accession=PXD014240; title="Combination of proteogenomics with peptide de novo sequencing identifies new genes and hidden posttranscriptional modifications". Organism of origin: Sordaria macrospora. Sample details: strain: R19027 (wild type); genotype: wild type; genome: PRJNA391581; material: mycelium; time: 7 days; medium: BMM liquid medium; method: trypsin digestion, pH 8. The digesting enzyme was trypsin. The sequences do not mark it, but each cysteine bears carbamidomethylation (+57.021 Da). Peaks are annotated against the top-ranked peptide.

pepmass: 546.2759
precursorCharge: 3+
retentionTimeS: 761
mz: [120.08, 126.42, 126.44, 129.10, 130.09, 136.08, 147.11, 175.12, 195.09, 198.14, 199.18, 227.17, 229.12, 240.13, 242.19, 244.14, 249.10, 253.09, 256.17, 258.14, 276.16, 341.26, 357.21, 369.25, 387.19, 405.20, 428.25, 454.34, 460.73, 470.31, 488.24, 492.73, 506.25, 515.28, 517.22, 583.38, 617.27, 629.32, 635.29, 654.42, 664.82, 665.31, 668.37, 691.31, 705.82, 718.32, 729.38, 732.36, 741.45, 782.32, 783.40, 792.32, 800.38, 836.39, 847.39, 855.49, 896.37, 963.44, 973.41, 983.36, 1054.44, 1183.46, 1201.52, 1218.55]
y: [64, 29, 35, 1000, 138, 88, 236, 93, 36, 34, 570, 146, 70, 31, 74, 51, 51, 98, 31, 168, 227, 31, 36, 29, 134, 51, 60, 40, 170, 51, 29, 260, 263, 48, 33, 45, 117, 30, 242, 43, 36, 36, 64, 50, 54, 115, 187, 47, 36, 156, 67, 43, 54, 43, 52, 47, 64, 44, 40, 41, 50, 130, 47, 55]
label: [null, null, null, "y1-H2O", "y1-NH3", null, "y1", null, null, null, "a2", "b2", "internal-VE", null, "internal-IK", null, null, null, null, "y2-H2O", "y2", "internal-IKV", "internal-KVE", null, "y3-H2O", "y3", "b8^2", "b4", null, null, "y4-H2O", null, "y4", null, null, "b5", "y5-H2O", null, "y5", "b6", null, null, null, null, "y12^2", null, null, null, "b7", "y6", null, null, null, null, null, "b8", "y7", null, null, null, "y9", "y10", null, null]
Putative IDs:
- IIKVEASNM[+15.9949]ETEEK (confidence 99%)
PTMs: oxidation on M9
Chemical formula: C68H117N17O27S
Theoretical neutral mass: 1635.8026 Da
Cleavages seen: 11 of 13
Species: Sordaria macrospora
Neutral mass: 1635.806 Da